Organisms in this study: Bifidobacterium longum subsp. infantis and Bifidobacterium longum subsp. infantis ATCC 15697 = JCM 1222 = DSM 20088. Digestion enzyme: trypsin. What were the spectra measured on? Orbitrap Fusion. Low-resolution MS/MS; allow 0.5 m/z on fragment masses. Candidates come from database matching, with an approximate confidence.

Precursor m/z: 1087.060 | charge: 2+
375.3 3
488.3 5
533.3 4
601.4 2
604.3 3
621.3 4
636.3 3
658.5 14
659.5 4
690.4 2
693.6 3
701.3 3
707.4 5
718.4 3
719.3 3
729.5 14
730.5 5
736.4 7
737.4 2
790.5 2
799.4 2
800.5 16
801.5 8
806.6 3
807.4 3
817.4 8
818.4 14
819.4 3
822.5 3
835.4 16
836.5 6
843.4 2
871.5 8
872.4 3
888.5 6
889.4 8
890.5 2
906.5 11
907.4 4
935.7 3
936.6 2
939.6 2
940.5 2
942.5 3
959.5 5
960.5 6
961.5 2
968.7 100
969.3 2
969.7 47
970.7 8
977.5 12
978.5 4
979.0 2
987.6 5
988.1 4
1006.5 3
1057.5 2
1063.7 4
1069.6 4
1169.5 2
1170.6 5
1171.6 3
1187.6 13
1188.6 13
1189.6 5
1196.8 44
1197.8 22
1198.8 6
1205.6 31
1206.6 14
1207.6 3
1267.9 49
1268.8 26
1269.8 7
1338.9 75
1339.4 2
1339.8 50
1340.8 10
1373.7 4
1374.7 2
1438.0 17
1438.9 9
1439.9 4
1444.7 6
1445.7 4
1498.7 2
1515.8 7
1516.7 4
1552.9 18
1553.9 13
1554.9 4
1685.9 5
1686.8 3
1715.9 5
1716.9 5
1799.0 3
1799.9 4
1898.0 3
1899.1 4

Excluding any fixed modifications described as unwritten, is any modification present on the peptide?
None.

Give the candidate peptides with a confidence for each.
AQGSNYDVAADLPAAAGLLVEK, probability 99%

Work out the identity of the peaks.
375.3  y3
488.3  y4
601.4  y5
604.3  b6-17
621.3  b6
658.5  y6
659.5  y6 M+1
718.4  b7-18
719.3  b7-17
729.5  y7
730.5  y7 M+1
736.4  b7
737.4  b7 M+1
800.5  y8
801.5  y8 M+1
807.4  a8
817.4  b8-18
818.4  b8-17
819.4  b8-17 M+1
835.4  b8
836.5  b8 M+1
871.5  y9
872.4  y9 M+1
888.5  b9-18
889.4  b9-17
890.5  b9-17 M+1
906.5  b9
907.4  b9 M+1
959.5  b10-18
960.5  b10-17
961.5  b10-17 M+1
968.7  y10
977.5  b10
978.5  b10 M+1
987.6  y20^2+
1063.7  y11-18
1187.6  b12-18
1196.8  y12
1197.8  y12 M+1
1205.6  b12
1206.6  b12 M+1
1267.9  y13
1268.8  y13 M+1
1338.9  y14
1373.7  b14
1374.7  b14 M+1
1438.0  y15
1438.9  y15 M+1
1444.7  b15
1445.7  b15 M+1
1498.7  b16-17
1515.8  b16
1516.7  b16 M+1
1552.9  y16
1553.9  y16 M+1
1685.9  b18
1686.8  b18 M+1
1715.9  y17
1716.9  y17 M+1
1799.0  b19
1799.9  b19 M+1
1898.0  b20